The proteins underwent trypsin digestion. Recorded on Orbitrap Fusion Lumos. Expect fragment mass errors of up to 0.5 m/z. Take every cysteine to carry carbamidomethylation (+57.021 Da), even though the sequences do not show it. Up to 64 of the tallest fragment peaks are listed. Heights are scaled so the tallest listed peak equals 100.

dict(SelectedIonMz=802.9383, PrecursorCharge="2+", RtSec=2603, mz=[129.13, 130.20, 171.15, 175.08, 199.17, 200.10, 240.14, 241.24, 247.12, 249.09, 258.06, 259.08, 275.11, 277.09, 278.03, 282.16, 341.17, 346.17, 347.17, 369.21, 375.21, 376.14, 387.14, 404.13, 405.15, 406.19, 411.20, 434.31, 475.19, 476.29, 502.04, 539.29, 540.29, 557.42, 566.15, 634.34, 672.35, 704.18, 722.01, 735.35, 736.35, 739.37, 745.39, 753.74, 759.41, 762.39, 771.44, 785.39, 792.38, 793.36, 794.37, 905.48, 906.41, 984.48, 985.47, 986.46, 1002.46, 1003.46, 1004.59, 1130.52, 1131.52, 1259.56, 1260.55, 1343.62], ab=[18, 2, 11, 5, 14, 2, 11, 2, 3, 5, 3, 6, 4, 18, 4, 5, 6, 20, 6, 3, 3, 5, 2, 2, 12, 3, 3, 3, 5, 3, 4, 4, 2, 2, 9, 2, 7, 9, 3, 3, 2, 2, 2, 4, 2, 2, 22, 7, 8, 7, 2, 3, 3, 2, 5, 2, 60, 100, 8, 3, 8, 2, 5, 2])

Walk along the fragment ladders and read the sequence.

The 2+ precursor ion, m/z 802.9383, has neutral mass 1603.862 Da.

Reading from the C-terminal end, the y series starts at water plus a proton (19.018):
y1 175.08: +156.06 = R
y 434.31: +259.23 = tentatively C(+57.02) + V, or K/Q + M, order unknown
y 634.34: +200.03 = tentatively A + E, or L/I + S, or T + V, order unknown
y 735.35: +101.01 = T
y 792.38: +57.03 = G
y 905.48: +113.10 = L/I
y 1002.46: +96.98 = P
Spacing between the final y ion and MH+: 602.41 = a gap that this step does not resolve

b series read N-terminus first; origin at a proton (1.007):
b2 199.17: +198.16 = tentatively P + T, or V + V, order unknown
b3 346.17: +147.00 = tentatively F, or M(+15.99)
b4 475.19: +129.02 = E
b 1343.62: +868.43 = a gap that this step does not resolve
MH+ minus water minus the last b ion: 243.24 = tentatively D + K/Q, or E + N, or G + W, or R + S, order unknown

From b 475.19, y 1002.46 and the neutral mass: 128.23 = K/Q
From b 1343.62, y 434.31 and the neutral mass: 172.05 = tentatively A + T, or D + G, order unknown
From b 1343.62, y 175.08 and the neutral mass: 87.18 = S

Sequence with mass gaps: {198.16}{147.00}E(K/Q)PLGT{200.03}{172.05}SR. Mass does not tell L from I, so L stands for either.

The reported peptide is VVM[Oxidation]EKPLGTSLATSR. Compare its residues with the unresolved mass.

198.16 Da is VV, whose residues add up to 198.137.
147.00 Da is M[Oxidation], whose residues add up to 147.035.
200.03 Da is SL, whose residues add up to 200.116.
172.05 Da is AT, whose residues add up to 172.085.
Its calculated mass is 1603.860 Da, and the precursor gives 1603.862.

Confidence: almost certain, 99%
Peak assignments: {"a2": 171.15, "y1": 175.08, "b2": 199.17, "b3": 346.17, "y4": 434.31, "b4": 475.19, "y11^2": 566.15, "y6": 634.34, "a6": 672.35, "y13^2": 704.18, "y7": 735.35, "a7": 785.39, "y8": 792.38, "y9": 905.48, "y10-H2O": 984.48, "y10-NH3": 985.47, "y10-NH3 iso1": 986.46, "y10": 1002.46, "b13": 1343.62}